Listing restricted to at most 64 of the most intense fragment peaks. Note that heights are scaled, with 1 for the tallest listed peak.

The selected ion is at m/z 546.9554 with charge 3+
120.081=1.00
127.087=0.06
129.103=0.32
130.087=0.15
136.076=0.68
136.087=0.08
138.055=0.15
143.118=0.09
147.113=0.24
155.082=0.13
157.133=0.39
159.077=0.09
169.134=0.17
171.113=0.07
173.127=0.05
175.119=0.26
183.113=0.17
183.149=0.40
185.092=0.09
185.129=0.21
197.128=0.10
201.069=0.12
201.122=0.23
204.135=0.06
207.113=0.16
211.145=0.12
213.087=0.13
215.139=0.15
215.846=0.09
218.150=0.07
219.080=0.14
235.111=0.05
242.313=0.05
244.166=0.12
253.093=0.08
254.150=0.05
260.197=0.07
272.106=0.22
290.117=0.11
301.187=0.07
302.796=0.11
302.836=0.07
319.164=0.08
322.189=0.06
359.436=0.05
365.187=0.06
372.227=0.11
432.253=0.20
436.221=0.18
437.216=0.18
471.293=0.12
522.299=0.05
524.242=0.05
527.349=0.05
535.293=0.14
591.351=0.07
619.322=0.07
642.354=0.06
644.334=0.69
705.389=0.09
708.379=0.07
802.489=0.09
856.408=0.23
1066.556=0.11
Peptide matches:
- ALMSAVPIPDPDKER (confidence 0.90)
Modifications: none
Molecular formula: C71H119N19O23S
Calculated mass: 1637.8447 Da
Precursor error: -0.2 ppm
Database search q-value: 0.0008
Protein match: Oligopeptide ABC transporter, ATP-binding protein (oppF, B4EXA6)
Position in protein: 264-278
What each peak is:
120.081=1.00 ?
127.087=0.06 ?
129.103=0.32 ?
130.087=0.15 ?
136.076=0.68 ?
136.087=0.08 ?
138.055=0.15 ?
143.118=0.09 ?
147.113=0.24 ?
155.082=0.13 ?
157.133=0.39 a2
159.077=0.09 ?
169.134=0.17 ?
171.113=0.07 ?
173.127=0.05 ?
175.119=0.26 y1
183.113=0.17 ?
183.149=0.40 ?
185.092=0.09 ?
185.129=0.21 b2
197.128=0.10 ?
201.069=0.12 ?
201.122=0.23 ?
204.135=0.06 ?
207.113=0.16 ?
211.145=0.12 ?
213.087=0.13 ?
215.139=0.15 ?
215.846=0.09 ?
218.150=0.07 ?
219.080=0.14 ?
235.111=0.05 ?
242.313=0.05 ?
244.166=0.12 ?
253.093=0.08 ?
254.150=0.05 ?
260.197=0.07 ?
272.106=0.22 internal MSA-H2O
290.117=0.11 internal MSA
301.187=0.07 ?
302.796=0.11 ?
302.836=0.07 ?
319.164=0.08 ?
322.189=0.06 ?
359.436=0.05 ?
365.187=0.06 ?
372.227=0.11 ?
432.253=0.20 y3
436.221=0.18 ?
437.216=0.18 ?
471.293=0.12 ?
522.299=0.05 ?
524.242=0.05 ?
527.349=0.05 ?
535.293=0.14 ?
591.351=0.07 ?
619.322=0.07 ?
642.354=0.06 ?
644.334=0.69 y5
705.389=0.09 ?
708.379=0.07 ?
802.489=0.09 ?
856.408=0.23 y7
1066.556=0.11 y9
Probable second peptide in the scan: IAHDISAYSFVAM(ox)AK [z=3] - y1 147.11 | y2 218.15 | b3 322.19 | y3 365.19 | y4 436.22 | b4 437.22 | y5 535.29

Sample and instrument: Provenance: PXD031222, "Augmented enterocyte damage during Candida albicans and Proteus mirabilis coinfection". The study covers Candida albicans and Proteus mirabilis HI4320. Proteins were proteolysed with trypsin. MS used: Q Exactive HF.